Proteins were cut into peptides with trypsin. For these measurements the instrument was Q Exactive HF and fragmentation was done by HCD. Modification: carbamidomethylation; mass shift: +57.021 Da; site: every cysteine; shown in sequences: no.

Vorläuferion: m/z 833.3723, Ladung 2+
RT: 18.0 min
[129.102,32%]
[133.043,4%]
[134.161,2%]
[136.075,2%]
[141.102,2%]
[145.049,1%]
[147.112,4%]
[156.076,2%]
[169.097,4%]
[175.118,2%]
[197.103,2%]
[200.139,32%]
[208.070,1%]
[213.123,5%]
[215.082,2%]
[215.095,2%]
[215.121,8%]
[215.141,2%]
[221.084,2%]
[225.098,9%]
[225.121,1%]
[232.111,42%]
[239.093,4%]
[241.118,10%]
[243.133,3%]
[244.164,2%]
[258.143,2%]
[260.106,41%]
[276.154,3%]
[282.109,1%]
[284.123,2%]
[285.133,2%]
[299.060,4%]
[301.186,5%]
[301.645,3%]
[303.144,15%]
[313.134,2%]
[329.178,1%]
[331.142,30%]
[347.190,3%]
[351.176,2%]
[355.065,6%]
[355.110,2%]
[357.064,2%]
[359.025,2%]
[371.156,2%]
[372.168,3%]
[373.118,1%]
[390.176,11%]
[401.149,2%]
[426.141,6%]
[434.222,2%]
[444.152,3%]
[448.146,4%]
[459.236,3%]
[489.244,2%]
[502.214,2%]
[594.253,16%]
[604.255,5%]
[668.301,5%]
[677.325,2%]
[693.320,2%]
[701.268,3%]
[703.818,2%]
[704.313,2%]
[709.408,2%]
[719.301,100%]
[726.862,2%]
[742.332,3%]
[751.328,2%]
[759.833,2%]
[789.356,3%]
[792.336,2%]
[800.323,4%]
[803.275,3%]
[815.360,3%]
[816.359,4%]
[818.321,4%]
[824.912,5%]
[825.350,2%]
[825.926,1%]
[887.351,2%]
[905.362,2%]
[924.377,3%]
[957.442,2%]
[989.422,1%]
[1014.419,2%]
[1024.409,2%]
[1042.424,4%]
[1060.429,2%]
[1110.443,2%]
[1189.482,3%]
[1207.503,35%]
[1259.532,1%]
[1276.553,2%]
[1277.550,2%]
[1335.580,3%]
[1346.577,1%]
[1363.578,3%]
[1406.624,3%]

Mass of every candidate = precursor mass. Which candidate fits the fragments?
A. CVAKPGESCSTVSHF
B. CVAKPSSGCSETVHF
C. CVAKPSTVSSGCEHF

A
Match counts for b and y ions: 18 for A, 12 for B and 12 for C.

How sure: very high, 99%
Annotation: a2 = 232.111, b2 = 260.106, y11 = 1207.503, b3 = 331.142, y2 = 303.144, y3 = 390.176, y12++ = 668.301, y11++ = 604.255, a1 = 133.043, y13 = 1406.624, y11-H2O = 1189.482, y8 = 924.377, b4 = 459.236, b13 = 1363.578, y3-H2O = 372.168, y12 = 1335.580, y10 = 1110.443, y2-H2O = 285.133, int PGE = 284.123, y6 = 677.325, b3-H2O = 313.134, b12 isotope = 1277.550, b12 = 1276.553, y4 = 489.244, int PGES = 371.156, y13++ = 703.818, b9 = 989.422, b12-NH3 = 1259.532, b13-NH3 = 1346.577